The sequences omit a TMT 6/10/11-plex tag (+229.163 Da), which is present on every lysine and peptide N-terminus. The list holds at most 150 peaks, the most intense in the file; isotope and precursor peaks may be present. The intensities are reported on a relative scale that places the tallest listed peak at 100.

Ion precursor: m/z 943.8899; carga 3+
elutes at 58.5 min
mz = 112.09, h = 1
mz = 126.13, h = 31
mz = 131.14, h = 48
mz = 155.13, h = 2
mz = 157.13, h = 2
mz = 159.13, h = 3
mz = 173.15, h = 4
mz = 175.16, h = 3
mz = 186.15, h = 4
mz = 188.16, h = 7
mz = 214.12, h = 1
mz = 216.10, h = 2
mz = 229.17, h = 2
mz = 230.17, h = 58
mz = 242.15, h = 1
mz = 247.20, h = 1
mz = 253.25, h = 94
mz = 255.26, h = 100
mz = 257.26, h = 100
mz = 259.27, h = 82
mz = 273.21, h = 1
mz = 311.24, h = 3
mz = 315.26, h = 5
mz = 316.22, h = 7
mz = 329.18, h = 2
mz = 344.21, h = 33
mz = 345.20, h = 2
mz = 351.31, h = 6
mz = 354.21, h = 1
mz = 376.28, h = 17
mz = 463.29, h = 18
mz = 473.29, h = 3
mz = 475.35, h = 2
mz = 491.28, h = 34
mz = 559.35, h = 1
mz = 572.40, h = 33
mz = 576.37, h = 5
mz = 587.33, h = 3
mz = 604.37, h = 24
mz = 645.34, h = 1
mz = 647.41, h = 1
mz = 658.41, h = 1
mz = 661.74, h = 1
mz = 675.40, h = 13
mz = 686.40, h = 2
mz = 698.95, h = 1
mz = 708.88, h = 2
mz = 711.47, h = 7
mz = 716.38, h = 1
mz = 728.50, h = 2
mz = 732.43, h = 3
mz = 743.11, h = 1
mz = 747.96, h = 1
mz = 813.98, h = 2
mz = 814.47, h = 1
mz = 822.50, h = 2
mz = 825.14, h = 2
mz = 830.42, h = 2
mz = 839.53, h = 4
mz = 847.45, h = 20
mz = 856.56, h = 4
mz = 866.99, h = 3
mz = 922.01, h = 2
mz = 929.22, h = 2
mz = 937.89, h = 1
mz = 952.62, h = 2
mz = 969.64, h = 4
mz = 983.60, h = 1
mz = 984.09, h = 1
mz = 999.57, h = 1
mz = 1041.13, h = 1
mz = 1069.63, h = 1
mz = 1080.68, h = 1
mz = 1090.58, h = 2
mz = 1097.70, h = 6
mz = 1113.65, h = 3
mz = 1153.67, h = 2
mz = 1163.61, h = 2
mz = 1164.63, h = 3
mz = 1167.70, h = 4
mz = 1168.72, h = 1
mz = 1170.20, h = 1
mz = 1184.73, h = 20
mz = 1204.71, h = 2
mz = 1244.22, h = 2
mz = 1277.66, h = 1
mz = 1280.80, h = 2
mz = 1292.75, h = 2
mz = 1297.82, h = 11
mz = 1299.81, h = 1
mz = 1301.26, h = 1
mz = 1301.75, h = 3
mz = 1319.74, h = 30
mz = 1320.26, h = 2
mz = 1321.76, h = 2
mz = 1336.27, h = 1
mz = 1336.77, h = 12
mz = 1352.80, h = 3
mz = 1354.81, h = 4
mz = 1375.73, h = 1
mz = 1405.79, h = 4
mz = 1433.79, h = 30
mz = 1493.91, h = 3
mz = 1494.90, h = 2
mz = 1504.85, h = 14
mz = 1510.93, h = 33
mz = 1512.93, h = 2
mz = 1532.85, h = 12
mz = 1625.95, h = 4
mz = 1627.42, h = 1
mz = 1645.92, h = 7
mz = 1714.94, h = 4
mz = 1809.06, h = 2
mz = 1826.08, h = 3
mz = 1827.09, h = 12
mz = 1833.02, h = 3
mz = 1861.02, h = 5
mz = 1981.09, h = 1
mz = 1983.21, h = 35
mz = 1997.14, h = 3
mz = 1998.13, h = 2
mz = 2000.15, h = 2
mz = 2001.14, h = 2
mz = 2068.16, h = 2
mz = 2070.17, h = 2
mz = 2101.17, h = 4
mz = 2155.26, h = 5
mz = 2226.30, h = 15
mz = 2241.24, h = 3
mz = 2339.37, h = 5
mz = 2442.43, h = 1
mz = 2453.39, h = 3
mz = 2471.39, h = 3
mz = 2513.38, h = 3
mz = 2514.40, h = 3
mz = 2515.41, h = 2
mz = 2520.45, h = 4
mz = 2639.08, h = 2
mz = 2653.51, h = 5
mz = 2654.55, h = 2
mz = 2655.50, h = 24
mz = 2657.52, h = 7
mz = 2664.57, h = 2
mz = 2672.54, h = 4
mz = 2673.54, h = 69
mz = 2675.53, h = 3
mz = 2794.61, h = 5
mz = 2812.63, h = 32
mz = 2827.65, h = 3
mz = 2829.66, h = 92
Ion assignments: y1 376.28 | y2 475.35 | y3 572.40 | y4 728.50 | y5 856.56 | y6 969.64 | y7 1097.70 | y8 1184.73 | y9 1297.82 | y10^2 698.95 | y11 1510.93 | y12 1625.95 | y13 1983.21 | y15 2155.26 | y16 2226.30 | y16^2 1113.65 | y17 2339.37 | y17^2 1170.20 | b1 344.21 | b2 491.28 | b3 604.37 | b4 675.40 | b5 732.43 | b6 847.45 | b7 1204.71 | b8 1319.74 | b9 1433.79 | b10 1532.85 | b11 1645.92 | b12^2 866.99 | b13 1861.02 | y4-NH3 711.47 | y5-NH3 839.53 | y6-NH3 952.62 | y8-NH3 1167.70 | y9-NH3 1280.80 | y11-NH3 1493.91 | y13-NH3^2 983.60 | y15-NH3^2 1069.63 | b3-NH3 587.33 | b6-NH3 830.42 | b9-NH3^2 708.88 | b11-H2O^2 814.47 | b12-H2O 1714.94 | b13-H2O^2 922.01 | b16-NH3 2241.24 | a1 316.22 | a2 463.29 | a3 576.37 | a4 647.41 | a9 1405.79 | a10 1504.85 | a13 1833.02 | precursor-H2O^3 937.89 | precursor 2829.66 | LAG internal 242.15 | ISQ internal 329.18 | GDKD internal 645.34 | KDNV internal 686.40 | R-NH3 immonium 112.09 | tag ion 230.17 | tag reporter 126.13 | tag reporter 131.14 | y11-NH3 13C 1494.90
First choice: NFLAGDKDNVISQIQRPVK 99%
Formula: C118[13C]12H216N31[15N]3O35; Monoisotopic mass: 2828.6481 Da; Bond coverage: 18 of 18; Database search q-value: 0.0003; Source protein: Cupin type-1 domain-containing protein (KIW84_056125, A0A9D5AGJ1); Species: Pisum sativum

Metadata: Material from Lathyrus oleraceus subsp. oleraceus was analysed. Recorded for this sample: material: seed protein isolate. The digest was prepared with trypsin. Spectrometer: Q Exactive.